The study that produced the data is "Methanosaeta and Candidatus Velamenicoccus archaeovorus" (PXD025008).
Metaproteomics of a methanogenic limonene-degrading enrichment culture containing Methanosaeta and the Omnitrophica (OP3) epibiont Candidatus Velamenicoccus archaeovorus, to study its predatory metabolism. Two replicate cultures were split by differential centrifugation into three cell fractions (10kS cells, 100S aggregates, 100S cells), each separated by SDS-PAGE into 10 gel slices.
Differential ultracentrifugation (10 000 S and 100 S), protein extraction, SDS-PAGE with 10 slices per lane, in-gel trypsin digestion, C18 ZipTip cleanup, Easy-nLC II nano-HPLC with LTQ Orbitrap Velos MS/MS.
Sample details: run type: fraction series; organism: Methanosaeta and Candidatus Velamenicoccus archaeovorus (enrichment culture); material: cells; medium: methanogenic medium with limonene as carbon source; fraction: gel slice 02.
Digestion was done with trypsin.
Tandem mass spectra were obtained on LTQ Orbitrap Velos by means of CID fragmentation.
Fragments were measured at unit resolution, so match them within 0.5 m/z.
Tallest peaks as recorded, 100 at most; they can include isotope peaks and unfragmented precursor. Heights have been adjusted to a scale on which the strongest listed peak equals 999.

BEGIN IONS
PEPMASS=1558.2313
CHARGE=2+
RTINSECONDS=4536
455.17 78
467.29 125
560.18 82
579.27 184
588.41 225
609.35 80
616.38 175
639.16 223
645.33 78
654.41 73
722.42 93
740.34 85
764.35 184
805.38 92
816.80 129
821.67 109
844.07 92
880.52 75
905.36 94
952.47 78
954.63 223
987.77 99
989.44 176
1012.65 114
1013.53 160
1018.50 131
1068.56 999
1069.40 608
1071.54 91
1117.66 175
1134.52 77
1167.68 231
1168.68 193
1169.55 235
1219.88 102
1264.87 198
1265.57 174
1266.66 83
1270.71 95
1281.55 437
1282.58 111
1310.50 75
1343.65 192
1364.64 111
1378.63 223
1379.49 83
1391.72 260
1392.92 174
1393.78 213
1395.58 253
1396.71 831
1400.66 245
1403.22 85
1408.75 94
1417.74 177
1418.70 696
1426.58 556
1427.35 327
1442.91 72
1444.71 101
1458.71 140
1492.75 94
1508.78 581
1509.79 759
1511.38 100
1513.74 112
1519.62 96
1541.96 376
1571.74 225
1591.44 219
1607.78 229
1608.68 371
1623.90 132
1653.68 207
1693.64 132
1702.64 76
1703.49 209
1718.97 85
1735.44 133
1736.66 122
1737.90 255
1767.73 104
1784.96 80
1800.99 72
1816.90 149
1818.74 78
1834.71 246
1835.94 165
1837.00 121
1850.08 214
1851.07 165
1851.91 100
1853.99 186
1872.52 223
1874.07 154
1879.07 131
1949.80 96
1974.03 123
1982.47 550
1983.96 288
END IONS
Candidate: TYPESQVLSEMDNLLNNVGGDVTATYER [99%]
Mods: none
Elemental formula: C132H207N35O50S
Theoretical neutral mass: 3114.4452 Da
Matched intensity: 33%
Backbone bonds with an ion: 13 of 27
Observed mass: 3114.448 Da
Residues the ladder does not order: T1-Y2, P3-V7, L8-E10, D12-L14, D21-V22, A24-T25, Y26-R28
Fragment ions:
ion	m/z
y10	1068.56
y10 13C	1069.40
y14	1508.78
y26++	1426.58
y12	1281.55
y13	1395.58
b16	1834.71
y11	1167.68
b14	1607.78
y5	639.16
y13-NH3	1378.63
y8	954.63
y11 13C	1168.68
b10-NH3	1117.66
b11	1265.57
b16-H2O	1816.90
y3	467.29
y12 13C	1282.58
y6-H2O	722.42
b7	805.38
y6	740.34
y16-NH3	1718.97
b11 13C	1266.66
y13-NH3 13C	1379.49
b5-H2O	560.18
b10	1134.52
b15-H2O	1702.64